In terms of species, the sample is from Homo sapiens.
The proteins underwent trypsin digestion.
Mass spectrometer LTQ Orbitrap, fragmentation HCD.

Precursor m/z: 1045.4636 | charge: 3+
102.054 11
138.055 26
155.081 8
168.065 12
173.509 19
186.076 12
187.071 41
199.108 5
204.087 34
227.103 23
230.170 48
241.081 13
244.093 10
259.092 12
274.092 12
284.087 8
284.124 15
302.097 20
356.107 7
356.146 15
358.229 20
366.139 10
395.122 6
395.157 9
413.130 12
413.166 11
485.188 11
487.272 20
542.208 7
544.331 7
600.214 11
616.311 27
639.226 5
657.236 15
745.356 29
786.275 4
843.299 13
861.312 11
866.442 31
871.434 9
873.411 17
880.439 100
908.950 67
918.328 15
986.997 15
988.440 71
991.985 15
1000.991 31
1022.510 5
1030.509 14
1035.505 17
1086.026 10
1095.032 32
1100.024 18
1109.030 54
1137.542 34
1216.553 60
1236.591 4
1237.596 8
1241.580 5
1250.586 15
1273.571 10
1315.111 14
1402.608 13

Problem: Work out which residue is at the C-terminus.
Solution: G, that is, glycine.

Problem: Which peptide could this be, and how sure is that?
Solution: [TMT6plex]-QEEEQDLDGEK[TMT6plex]GPSSEGPEEEDGEG
Probability correct: 99%
Alternatives: n/a

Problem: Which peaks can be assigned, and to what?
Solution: 880.439 = b(11) 2+; 988.440 = b(6); 908.950 = b(12) 2+; 1216.553 = b(8); 1109.030 = b(16) 2+; 230.170 = cleaved tag; 187.071 = y(2)-H2O; 1137.542 = b(17) 2+; 1000.991 = b(14) 2+; 745.356 = b(4); 616.311 = b(3); 227.103 = internal-PE; 358.229 = b(1); 302.097 = internal-DGE; 487.272 = b(2); 1100.024 = b(16)-H2O 2+; 873.411 = b(5); 1035.505 = b(15)-H2O 2+; 356.146 = internal-PEE; 918.328 = y(9); 991.985 = b(14)-H2O 2+; 657.236 = internal-PEEEDG; 1250.586 = b(19) 2+; 284.124 = internal-EGP; 1315.111 = b(20) 2+; 1402.608 = b(10); 241.081 = internal-EE-H2O; 843.299 = y(8)-H2O; 259.092 = internal-EE; 413.166 = internal-EGPE; 600.214 = internal-PEEED; 861.312 = y(8); 102.054 = imm E; 485.188 = internal-PEEE; 244.093 = y(3)-H2O; 1273.571 = b(9); 871.434 = b(11)-H2O 2+; 284.087 = internal-DGE-H2O; 155.081 = internal-GP; 544.331 = internal-GEK[TMT6plex]; 199.108 = internal-PE-CO; 1241.580 = b(19)-H2O 2+

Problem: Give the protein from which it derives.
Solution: Matrix-remodeling-associated protein 7 (MXRA7, P84157), residues 114 to 138.